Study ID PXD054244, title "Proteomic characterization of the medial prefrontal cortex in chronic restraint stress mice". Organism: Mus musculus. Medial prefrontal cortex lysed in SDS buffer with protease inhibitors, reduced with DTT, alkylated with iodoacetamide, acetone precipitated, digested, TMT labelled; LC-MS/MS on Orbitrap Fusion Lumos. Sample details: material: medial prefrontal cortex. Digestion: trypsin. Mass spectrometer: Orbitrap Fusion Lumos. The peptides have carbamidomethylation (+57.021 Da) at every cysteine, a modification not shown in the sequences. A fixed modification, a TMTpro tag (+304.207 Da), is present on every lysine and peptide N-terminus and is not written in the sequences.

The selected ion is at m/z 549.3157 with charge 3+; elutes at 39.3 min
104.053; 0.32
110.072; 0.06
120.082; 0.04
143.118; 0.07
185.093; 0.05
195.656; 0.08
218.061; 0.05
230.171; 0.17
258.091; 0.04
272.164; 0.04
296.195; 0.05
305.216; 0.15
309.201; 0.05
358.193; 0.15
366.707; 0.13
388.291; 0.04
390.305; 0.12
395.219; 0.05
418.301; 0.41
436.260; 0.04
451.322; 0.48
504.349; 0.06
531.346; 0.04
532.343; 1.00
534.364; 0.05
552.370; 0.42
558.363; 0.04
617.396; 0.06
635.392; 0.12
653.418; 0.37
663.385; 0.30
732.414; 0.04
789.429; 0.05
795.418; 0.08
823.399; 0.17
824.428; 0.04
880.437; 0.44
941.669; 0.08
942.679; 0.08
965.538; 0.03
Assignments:
- y1 +K, 451.32
- y2 +T, 552.37
- y3 +T, 653.42
- b1 +I, 418.30
- b2 +N, 532.34
- b3 +M, 663.39
- b5 +CG, 880.44
- y2-18, 534.36
- y6-18, 965.54
- a1, 390.31
- a2, 504.35
- a3, 635.39
- int CG, 218.06
- int GLT, 272.16
- imm(M), 104.05
- tag ion, 305.22
Peptide call: INMCGLTTK (confidence 0.99)
Modified residues: only the fixed ones; Theoretical neutral mass: 1644.9188 Da; Precursor mass error: +3.9 ppm; Matched intensity: 72%; Bonds covered: 7 of 8; Protein match: Aspartate aminotransferase, cytoplasmic (Got1, P05201); Location: 388-396; Residues the ladder does not order: C4-G5